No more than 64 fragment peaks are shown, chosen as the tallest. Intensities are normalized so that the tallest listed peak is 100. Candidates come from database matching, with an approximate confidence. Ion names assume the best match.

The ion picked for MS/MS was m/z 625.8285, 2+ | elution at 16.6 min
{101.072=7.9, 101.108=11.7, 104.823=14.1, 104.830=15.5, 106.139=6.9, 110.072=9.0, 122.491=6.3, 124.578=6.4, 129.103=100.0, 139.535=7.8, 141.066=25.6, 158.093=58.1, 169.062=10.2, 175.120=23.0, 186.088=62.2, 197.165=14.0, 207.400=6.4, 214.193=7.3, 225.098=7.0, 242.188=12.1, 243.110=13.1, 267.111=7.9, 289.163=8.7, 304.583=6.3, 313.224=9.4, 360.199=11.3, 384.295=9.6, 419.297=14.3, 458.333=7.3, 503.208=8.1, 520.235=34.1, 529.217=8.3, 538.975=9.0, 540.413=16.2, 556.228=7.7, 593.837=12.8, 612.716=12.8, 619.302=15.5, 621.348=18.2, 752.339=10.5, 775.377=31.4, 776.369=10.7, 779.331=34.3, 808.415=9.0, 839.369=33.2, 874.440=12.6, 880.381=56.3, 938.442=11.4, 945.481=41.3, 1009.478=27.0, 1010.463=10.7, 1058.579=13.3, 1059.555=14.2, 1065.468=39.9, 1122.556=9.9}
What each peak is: y1 +R at 175.12 | y4 +GGA at 360.20 | y8 at 752.34 | y9 +S at 839.37 | y10 +V at 938.44 | y11 +A at 1009.48 | y12 +L at 1122.56 | b2 +KL at 242.19 | b3 +A at 313.22 | y1-NH3 at 158.09 | y9-CH4SO at 775.38 | y11-CH4SO at 945.48 | b9-NH3 at 874.44 | a1 at 101.11 | a2 at 214.19 | precursor-CH4SO^2 at 593.84 | int. GGA at 186.09 | int. GGGA at 243.11
Rank 1: KLAVSSTM[Oxidation]GGGAR [99%]
Modifications: oxidation on M8 | Theoretical neutral mass: 1249.6449 Da | Precursor error: -1.9 ppm | Intensity explained: 40% | Bonds covered: 7 of 12

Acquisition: Source organism: Bordetella bronchiseptica. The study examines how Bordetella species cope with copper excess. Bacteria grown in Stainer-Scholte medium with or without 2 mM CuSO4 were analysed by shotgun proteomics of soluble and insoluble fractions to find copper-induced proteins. The sample: material: cells; medium: Stainer-Scholte medium. The protein sample was treated with trypsin for digestion. The instrument used was Q Exactive.